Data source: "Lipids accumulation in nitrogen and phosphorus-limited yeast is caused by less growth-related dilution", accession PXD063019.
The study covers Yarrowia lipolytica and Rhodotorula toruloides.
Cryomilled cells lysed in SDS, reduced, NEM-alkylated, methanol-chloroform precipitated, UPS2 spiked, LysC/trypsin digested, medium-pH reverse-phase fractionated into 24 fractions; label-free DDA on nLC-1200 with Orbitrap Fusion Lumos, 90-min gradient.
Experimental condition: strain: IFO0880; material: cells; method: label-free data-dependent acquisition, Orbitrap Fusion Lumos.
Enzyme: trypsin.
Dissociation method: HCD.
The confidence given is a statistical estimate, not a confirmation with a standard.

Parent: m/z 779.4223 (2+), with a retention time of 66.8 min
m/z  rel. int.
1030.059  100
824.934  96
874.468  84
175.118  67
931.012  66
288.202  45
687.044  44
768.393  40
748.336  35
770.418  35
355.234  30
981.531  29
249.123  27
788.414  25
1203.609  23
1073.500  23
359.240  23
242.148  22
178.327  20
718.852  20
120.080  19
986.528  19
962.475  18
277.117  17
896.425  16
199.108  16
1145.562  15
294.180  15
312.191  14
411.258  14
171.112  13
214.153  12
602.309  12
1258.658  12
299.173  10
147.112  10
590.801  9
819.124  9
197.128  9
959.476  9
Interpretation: QLLIQTIHTC[Trioxidation]AIR - 85%
Modified residues: trioxidation on C10; Intensity explained: 31%; Backbone bonds with an ion: 7 of 12; Measured neutral mass: 1556.830 Da; Residues the ladder does not order: Q1-L2, I4-Q5, T6-I7, H8-C10
Interpreted peaks: 175.118 [y1], 214.153 [a2], 242.148 [b2], 288.202 [y2], 355.234 [b3], 359.240 [y3], 602.309 [y10^2+], 748.336 [y6], 770.418 [p-H2O^2+], 962.475 [y8], 1073.500 [y9-NH3], 1203.609 [y10]